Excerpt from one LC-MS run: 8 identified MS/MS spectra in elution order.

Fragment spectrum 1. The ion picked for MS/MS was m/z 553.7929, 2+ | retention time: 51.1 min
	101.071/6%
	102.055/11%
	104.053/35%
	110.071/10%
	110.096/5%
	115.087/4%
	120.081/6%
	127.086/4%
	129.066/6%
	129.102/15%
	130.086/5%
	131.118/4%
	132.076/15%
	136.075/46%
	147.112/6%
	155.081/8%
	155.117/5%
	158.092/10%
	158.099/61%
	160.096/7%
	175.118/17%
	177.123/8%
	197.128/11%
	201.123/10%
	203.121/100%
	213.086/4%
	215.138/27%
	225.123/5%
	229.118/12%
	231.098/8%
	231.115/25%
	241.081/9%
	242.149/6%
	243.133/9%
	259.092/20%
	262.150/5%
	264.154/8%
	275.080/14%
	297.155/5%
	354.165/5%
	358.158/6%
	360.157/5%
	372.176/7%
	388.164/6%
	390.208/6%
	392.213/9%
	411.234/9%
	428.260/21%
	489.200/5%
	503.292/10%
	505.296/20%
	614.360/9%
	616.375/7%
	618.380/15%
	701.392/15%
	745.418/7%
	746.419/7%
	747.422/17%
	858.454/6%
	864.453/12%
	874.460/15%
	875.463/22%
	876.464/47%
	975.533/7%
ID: MVEEILQSR picked at isotope +2
Confidence: 0.99
Observed mass: 1105.571 Da (M+2 peak)
Peak labels: 175.118 is y1; 262.150 is y2; 390.208 is y3; 503.292 is y4; 616.375 is y5; 745.418 is y6; 874.460 is y7; 231.115 is b2; 360.157 is b3; 489.200 is b4; 158.092 is y1-NH3; 203.121 is a2; 354.165 is EEI-H2O internal; 358.158 is VEE internal; 372.176 is EEI internal; 101.071 is imm Q; 102.055 is imm E; 104.053 is imm M; 746.419 is y6 M+1; 747.422 is y6 M+2; 875.463 is y7 M+1; 876.464 is y7 M+2

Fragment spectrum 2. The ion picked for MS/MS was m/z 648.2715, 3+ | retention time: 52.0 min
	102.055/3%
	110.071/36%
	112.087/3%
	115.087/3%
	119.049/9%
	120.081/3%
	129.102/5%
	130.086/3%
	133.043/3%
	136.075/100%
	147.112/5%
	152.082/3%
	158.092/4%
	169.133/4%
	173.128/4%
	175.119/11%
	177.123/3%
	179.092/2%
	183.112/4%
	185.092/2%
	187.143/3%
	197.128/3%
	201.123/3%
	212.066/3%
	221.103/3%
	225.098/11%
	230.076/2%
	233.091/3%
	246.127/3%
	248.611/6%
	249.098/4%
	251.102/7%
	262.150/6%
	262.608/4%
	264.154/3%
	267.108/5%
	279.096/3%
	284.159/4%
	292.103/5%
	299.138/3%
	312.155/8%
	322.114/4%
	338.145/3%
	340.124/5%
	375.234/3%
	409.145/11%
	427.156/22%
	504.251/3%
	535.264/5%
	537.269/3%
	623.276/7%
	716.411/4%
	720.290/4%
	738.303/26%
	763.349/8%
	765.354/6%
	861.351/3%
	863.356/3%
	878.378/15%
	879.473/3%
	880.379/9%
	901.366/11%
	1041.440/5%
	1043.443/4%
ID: HSDSPVDYYDNNC[+57.0215]LSR picked at isotope +1
Confidence: 0.99
Observed mass: 1941.793 Da (M+1 peak)
Peak labels: 175.119 is y1; 262.150 is y2; 375.234 is y3; 535.264 is y4; 763.349 is y6; 878.378 is y7; 1041.440 is y8; 225.098 is b2; 340.124 is b3; 427.156 is b4; 262.608 is b5(2+); 623.276 is b6; 738.303 is b7; 901.366 is b8; 158.092 is y1-NH3; 861.351 is y7-NH3; 322.114 is b3-H2O; 409.145 is b4-H2O; 720.290 is b7-H2O; 169.133 is PV-CO internal; 173.128 is LS-CO internal; 183.112 is LS-H2O internal; 185.092 is SP internal; 197.128 is PV internal; 201.123 is LS internal; 230.076 is DN internal; 251.102 is DY-CO internal; 279.096 is DY internal; 284.159 is SPV internal; 312.155 is PVD internal; 110.071 is imm H; 112.087 is imm R-NH3; 133.043 is imm C(cam); 136.075 is imm Y

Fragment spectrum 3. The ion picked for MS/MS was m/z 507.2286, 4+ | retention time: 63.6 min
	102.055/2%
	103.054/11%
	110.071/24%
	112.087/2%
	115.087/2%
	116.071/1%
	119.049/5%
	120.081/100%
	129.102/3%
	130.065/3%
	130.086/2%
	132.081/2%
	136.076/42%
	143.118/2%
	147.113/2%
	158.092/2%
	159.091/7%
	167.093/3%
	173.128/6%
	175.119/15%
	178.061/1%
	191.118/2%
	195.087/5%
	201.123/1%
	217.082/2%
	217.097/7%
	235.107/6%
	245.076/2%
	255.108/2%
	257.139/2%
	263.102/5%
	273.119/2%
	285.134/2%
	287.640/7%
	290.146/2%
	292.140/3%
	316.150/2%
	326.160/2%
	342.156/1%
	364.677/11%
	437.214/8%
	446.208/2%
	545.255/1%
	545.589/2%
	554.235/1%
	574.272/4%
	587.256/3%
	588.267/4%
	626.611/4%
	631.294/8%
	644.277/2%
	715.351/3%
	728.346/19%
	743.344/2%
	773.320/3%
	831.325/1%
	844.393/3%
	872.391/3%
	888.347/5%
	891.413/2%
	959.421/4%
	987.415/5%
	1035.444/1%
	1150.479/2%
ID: FDEWRDEGVYPGHFDR picked at isotope +1
Confidence: 0.99
Observed mass: 2024.885 Da (M+1 peak)
Peak labels: 175.119 is y1; 290.146 is y2; 437.214 is y3; 574.272 is y4; 287.640 is y4(2+); 631.294 is y5; 316.150 is y5(2+); 728.346 is y6; 364.677 is y6(2+); 891.413 is y7; 446.208 is y7(2+); 545.255 is y13(3+); 588.267 is y14(3+); 626.611 is y15(3+); 263.102 is b2; 158.092 is y1-NH3; 273.119 is y2-NH3; 235.107 is a2; 167.093 is GH-CO internal; 195.087 is GH internal; 217.082 is DE-CO internal; 245.076 is DE internal; 257.139 is HF-CO internal; 285.134 is HF internal; 292.140 is PGH internal; 342.156 is GHF internal; 554.235 is PGHFD internal; 587.256 is DEWR internal; 102.055 is imm E; 110.071 is imm H; 112.087 is imm R-NH3; 120.081 is imm F; 136.076 is imm Y; 159.091 is imm W; 545.589 is y13(3+) M+1

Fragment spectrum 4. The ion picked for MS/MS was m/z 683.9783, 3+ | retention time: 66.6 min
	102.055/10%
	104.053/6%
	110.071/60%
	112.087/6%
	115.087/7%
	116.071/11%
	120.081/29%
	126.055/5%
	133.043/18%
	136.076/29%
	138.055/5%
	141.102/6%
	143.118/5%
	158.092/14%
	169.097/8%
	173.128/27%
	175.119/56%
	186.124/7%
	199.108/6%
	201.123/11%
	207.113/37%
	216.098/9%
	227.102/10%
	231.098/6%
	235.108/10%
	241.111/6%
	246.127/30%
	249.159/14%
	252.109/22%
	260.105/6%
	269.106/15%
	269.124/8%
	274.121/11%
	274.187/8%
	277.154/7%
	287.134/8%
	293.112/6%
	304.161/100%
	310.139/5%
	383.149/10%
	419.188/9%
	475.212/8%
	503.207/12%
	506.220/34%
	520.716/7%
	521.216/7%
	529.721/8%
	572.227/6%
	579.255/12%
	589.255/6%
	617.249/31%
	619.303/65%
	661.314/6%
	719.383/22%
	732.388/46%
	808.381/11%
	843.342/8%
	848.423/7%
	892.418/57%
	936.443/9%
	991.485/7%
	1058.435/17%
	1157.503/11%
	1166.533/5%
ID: SFMHNPETNVC[+57.0215]ILSDER picked at isotope +1
Confidence: 0.99
Observed mass: 2048.913 Da (M+1 peak)
Peak labels: 175.119 is y1; 304.161 is y2; 419.188 is y3; 506.220 is y4; 619.303 is y5; 732.388 is y6; 892.418 is y7; 991.485 is y8; 235.108 is b2; 503.207 is b4; 252.109 is b4(2+); 617.249 is b5; 843.342 is b7; 1058.435 is b9; 529.721 is b9(2+); 1157.503 is b10; 579.255 is b10(2+); 158.092 is y1-NH3; 287.134 is y2-NH3; 520.716 is b9-H2O(2+); 207.113 is a2; 475.212 is a4; 589.255 is a5; 173.128 is LS-CO internal; 199.108 is PE-CO internal; 201.123 is LS internal; 216.098 is TN internal; 227.102 is PE internal; 231.098 is ET internal; 241.111 is MH-CO internal; 246.127 is C[+57.0215]I-CO internal; 260.105 is VC[+57.0215] internal; 269.106 is MH internal; 274.121 is C[+57.0215]I internal; 383.149 is MHN internal; 102.055 is imm E; 104.053 is imm M; 110.071 is imm H; 112.087 is imm R-NH3; 120.081 is imm F; 133.043 is imm C(cam); 521.216 is b9-H2O(2+) M+1

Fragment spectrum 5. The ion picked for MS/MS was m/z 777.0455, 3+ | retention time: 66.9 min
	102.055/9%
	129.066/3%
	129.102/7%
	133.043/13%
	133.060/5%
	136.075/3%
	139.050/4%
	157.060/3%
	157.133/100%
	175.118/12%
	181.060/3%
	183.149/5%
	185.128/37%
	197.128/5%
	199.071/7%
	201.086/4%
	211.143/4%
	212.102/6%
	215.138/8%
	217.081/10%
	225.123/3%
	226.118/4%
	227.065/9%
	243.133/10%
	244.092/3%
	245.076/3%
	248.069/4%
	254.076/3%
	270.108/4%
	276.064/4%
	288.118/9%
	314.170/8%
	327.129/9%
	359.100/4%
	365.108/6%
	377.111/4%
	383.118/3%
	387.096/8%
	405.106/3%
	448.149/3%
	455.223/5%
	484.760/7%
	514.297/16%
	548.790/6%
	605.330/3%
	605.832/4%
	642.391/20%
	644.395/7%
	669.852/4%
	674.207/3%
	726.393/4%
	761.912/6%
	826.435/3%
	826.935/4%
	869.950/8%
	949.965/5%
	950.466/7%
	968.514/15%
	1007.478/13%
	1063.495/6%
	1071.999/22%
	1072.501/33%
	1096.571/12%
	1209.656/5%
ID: AIEDC[+57.0215]SEALEIGAPNDKPLER picked at isotope +2
Confidence: 0.99
Observed mass: 2328.115 Da (M+2 peak)
Peak labels: 175.118 is y1; 514.297 is y4; 642.391 is y5; 968.514 is y8; 484.760 is y8(2+); 1096.571 is y10; 548.790 is y10(2+); 1209.656 is y11; 605.330 is y11(2+); 669.852 is y12(2+); 726.393 is y13(2+); 761.912 is y14(2+); 826.435 is y15(2+); 869.950 is y16(2+); 949.965 is y17(2+); 1007.478 is y18(2+); 1071.999 is y19(2+); 185.128 is b2; 314.170 is b3; 1063.495 is y19-NH3(2+); 157.133 is a2; 129.066 is GA internal; 183.149 is PL-CO internal; 199.071 is SE-H2O internal; 201.086 is EA internal; 211.143 is PL internal; 212.102 is PN internal; 215.138 is IE-CO internal; 217.081 is SE internal; 225.123 is IE-H2O internal; 226.118 is GAP internal; 227.065 is ED-H2O internal; 243.133 is IE internal; 245.076 is ED internal; 248.069 is C[+57.0215]S internal; 270.108 is SEA-H2O internal; 276.064 is DC[+57.0215] internal; 288.118 is SEA internal; 327.129 is PND internal; 359.100 is C[+57.0215]SE-H2O internal; 377.111 is C[+57.0215]SE internal; 387.096 is EDC[+57.0215]-H2O internal; 405.106 is EDC[+57.0215] internal; 448.149 is C[+57.0215]SEA internal; 455.223 is PNDK internal; 102.055 is imm E; 133.043 is imm C(cam); 605.832 is y11(2+) M+1; 826.935 is y15(2+) M+1; 950.466 is y17(2+) M+1; 1072.501 is y19(2+) M+1

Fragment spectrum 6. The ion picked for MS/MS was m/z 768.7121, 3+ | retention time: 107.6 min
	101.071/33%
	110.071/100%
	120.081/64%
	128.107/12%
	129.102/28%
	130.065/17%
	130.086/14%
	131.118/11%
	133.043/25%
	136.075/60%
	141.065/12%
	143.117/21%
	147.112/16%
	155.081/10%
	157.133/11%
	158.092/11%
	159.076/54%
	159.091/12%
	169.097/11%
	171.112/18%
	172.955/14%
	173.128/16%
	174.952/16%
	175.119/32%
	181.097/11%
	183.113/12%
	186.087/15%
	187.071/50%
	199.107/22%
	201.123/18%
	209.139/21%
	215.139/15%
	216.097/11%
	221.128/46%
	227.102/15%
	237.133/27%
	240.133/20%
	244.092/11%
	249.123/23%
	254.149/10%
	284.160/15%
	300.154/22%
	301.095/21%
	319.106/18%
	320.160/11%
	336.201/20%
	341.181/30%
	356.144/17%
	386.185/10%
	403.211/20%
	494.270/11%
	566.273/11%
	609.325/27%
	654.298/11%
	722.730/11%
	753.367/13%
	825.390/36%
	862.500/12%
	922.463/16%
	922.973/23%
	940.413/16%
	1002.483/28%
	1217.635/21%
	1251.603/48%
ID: DALC[+57.0215]GTVVHVPTLDGTTYPMR picked at isotope +1
Confidence: 0.90
Observed mass: 2303.114 Da (M+1 peak)
Peak labels: 175.119 is y1; 403.211 is y3; 566.273 is y4; 825.390 is y7; 940.413 is y8; 1251.603 is y11; 922.463 is y17(2+); 1002.483 is y18(2+); 187.071 is b2; 300.154 is b3; 158.092 is y1-NH3; 386.185 is y3-NH3; 159.076 is a2; 301.095 is C[+57.0215]GT-H2O internal; 319.106 is C[+57.0215]GT internal; 336.201 is VVH internal; 110.071 is imm H; 133.043 is imm C(cam); 136.075 is imm Y

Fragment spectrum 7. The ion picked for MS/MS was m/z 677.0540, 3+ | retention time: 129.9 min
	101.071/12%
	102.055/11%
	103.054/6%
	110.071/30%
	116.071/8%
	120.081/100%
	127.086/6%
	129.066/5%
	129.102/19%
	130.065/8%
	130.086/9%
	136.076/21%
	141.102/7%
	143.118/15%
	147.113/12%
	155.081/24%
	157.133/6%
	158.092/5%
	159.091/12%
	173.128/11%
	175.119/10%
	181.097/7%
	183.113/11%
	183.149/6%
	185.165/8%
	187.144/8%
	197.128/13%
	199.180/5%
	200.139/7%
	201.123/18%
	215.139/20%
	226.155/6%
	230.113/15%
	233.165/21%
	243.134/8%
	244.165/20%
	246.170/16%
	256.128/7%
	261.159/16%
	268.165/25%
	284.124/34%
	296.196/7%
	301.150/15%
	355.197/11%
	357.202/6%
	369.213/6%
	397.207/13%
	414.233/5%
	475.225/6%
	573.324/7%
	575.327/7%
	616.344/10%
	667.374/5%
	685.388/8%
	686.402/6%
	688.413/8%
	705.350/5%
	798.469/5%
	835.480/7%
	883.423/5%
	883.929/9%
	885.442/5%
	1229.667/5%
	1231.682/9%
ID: ATLVTQALPGELFLTVEPK picked at isotope +2
Confidence: 0.90
Observed mass: 2028.140 Da (M+2 peak)
Peak labels: 147.113 is y1; 244.165 is y2; 573.324 is y5; 686.402 is y6; 1229.667 is y11; 685.388 is b7; 798.469 is b8; 129.102 is y1-H2O; 130.086 is y1-NH3; 226.155 is y2-H2O; 355.197 is y3-H2O; 155.081 is b2-H2O; 268.165 is b3-H2O; 667.374 is b7-H2O; 284.124 is PGE internal; 301.150 is TQA internal; 397.207 is LPGE internal; 414.233 is TQAL internal; 101.071 is imm Q; 102.055 is imm E; 120.081 is imm F

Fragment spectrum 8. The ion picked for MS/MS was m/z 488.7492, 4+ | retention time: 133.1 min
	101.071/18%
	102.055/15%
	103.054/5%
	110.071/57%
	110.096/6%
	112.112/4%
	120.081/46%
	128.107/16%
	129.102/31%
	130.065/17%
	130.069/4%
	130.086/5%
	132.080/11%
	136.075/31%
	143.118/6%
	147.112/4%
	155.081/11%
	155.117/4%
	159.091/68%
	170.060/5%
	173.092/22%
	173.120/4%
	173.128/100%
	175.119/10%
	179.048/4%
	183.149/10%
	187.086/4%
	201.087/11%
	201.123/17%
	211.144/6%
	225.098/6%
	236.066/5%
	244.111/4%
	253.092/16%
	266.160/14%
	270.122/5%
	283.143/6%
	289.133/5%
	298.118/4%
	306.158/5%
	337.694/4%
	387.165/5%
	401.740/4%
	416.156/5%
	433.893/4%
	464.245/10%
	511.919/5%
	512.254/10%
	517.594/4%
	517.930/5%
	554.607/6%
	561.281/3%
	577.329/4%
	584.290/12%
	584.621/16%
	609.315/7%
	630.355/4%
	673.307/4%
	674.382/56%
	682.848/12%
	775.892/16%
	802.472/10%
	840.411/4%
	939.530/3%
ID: TVAEWFYDHKPLSTTR picked at isotope +1
Confidence: 0.99
Observed mass: 1950.968 Da (M+1 peak)
Peak labels: 175.119 is y1; 464.245 is y4; 577.329 is y5; 674.382 is y6; 337.694 is y6(2+); 802.472 is y7; 401.740 is y7(2+); 939.530 is y8; 609.315 is y10(2+); 682.848 is y11(2+); 775.892 is y12(2+); 517.594 is y12(3+); 840.411 is y13(2+); 584.290 is y14(3+); 201.123 is b2; 173.128 is a2; 173.092 is AE-CO internal; 183.149 is PL-CO internal; 201.087 is AE internal; 211.144 is PL internal; 225.098 is DH-CO internal; 253.092 is DH internal; 266.160 is HK internal; 387.165 is AEW internal; 416.156 is YDH internal; 102.055 is imm E; 110.071 is imm H; 120.081 is imm F; 136.075 is imm Y; 159.091 is imm W; 517.930 is y12(3+) M+1; 584.621 is y14(3+) M+1

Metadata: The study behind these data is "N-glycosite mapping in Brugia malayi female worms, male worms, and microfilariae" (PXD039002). The origin of the sample is Brugia malayi. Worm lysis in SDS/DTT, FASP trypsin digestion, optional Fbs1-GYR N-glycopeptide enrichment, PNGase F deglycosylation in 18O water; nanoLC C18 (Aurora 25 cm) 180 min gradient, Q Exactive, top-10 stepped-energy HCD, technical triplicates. Conditions of this sample: material: microfilariae; time: microfilariae; treatment: PNGase F deglycosylation in 18O water; extract: total tryptic peptides (no enrichment). Proteins were subjected to digestion with trypsin. Acquired on Q Exactive with HCD.